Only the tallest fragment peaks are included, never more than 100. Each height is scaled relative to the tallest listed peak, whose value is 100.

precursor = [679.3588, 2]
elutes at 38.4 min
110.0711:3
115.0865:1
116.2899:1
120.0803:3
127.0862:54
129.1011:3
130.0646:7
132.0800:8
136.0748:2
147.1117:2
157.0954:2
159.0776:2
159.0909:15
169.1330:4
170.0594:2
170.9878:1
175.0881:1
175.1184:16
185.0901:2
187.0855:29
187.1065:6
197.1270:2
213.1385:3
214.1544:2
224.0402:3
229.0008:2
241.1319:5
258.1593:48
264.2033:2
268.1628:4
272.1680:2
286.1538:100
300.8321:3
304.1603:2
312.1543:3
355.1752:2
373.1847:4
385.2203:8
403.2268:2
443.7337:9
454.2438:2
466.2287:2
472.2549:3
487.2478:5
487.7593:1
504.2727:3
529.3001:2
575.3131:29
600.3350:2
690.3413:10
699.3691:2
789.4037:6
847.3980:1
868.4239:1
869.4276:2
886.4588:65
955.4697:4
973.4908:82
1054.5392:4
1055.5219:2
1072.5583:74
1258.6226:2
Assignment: VWVSPVDATVER (almost certain)
Chemical formula: C61H96N16O19 | Precursor error: -0.5 ppm | Bond coverage: 11 of 11 | Residues the ladder does not order: none
Fragment annotation:
internal SP-CO	157.0954
imm. W	159.0909
internal PV-CO	169.1330
y1	175.1184
internal SP	185.0901
internal VS	187.1065
internal PV	197.1270
a2	258.1593
b2	286.1538
y2	304.1603
internal PVD	312.1543
internal WVS-H2O	355.1752
internal WVS	373.1847
b3	385.2203
y3	403.2268
y8²⁺	443.7337
b4-H2O	454.2438
b4	472.2549
y9²⁺	487.2478
y4	504.2727
y5	575.3131
y6	690.3413
y7	789.4037
y8-NH3	869.4276
y8	886.4588
b9	955.4697
y9	973.4908
b10	1054.5392
y10-NH3	1055.5219
y10	1072.5583
y11	1258.6226

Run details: Proteins were proteolysed with trypsin. Note that the instrument was Q Exactive HF.